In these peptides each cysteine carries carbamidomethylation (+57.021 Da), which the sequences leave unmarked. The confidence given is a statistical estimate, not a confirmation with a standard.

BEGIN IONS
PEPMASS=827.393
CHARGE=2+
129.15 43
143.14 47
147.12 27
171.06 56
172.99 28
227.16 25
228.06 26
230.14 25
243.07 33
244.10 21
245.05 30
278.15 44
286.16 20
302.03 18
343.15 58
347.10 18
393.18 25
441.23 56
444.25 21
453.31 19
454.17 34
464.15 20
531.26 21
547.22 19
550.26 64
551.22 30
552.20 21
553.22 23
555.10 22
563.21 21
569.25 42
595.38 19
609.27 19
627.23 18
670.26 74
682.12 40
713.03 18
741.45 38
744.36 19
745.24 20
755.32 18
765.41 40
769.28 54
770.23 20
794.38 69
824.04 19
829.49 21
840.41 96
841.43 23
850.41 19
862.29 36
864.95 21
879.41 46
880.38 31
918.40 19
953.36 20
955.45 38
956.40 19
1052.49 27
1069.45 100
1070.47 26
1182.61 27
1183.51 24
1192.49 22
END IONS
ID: VAGDELNDAVTQYMK, near certain
Mods: none
Cleavages seen: 13 of 14
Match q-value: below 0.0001
Fragment annotation: 147.12 [y1]; 278.15 [y2]; 441.23 [y3]; 569.25 [y4]; 670.26 [y5]; 769.28 [y6]; 840.41 [y7]; 955.45 [y8]; 1069.45 [y9]; 1182.61 [y10]; 171.06 [b2]; 228.06 [b3]; 343.15 [b4]; 129.15 [y1-H2O]; 1052.49 [y9-NH3]; 454.17 [b5-H2O]; 143.14 [a2]; 444.25 [a5]; 770.23 [y6 iso1]; 841.43 [y7 iso1]; 956.40 [y8 iso1]; 1070.47 [y9 iso1]; 1183.51 [y10 iso1]

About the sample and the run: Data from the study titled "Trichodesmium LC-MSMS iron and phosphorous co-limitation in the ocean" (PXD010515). The specimen is from Trichodesmium erythraeum IMS101. Experimental condition: strain: IMS101. Digestion protease: trypsin. The peptides were measured on Orbitrap Fusion. Fragment m/z values are accurate only to about 0.5.